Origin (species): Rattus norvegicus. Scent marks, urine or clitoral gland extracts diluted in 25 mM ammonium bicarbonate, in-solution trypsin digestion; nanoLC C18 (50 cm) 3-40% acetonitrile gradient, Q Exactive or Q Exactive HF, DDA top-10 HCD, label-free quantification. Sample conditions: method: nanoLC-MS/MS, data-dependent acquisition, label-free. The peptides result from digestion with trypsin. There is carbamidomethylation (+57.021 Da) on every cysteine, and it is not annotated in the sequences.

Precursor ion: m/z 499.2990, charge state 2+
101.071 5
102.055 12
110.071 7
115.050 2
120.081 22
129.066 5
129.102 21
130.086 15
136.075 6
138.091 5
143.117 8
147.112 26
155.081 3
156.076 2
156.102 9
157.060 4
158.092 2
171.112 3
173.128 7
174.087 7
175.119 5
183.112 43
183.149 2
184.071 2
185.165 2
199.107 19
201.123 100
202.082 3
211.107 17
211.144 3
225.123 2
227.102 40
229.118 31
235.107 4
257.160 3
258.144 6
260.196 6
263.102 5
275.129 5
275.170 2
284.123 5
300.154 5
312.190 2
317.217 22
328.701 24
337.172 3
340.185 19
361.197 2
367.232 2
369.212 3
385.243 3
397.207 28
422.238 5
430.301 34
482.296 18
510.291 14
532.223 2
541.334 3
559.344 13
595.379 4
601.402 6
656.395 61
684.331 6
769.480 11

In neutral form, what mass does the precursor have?
Neutral mass: 996.583 Da; formula: (m/z − 1.00728) × 2.

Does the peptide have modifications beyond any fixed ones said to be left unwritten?
No, there is none to report.

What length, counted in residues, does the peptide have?
9 residues.

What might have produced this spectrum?
- EVLPELGIK [99%]

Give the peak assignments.
147.11 -> y1, 260.20 -> y2, 317.22 -> y3, 430.30 -> y4, 559.34 -> y5, 656.40 -> y6, 328.70 -> y6^2, 769.48 -> y7, 385.24 -> y7^2, 229.12 -> b2, 129.10 -> y1-18, 130.09 -> y1-17, 541.33 -> y5-18, 211.11 -> b2-18, 102.06 -> a1, 201.12 -> a2, 143.12 -> int LG-28, 171.11 -> int LG, 183.15 -> int LP-28, 199.11 -> int PE-28, 211.14 -> int LP, 227.10 -> int PE, 300.15 -> int ELG, 340.19 -> int LPE, 397.21 -> int PELG, 510.29 -> int PELGI

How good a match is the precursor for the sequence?
The error is -2.1 ppm, given a calculated m/z of 499.3001.

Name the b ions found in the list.
b2.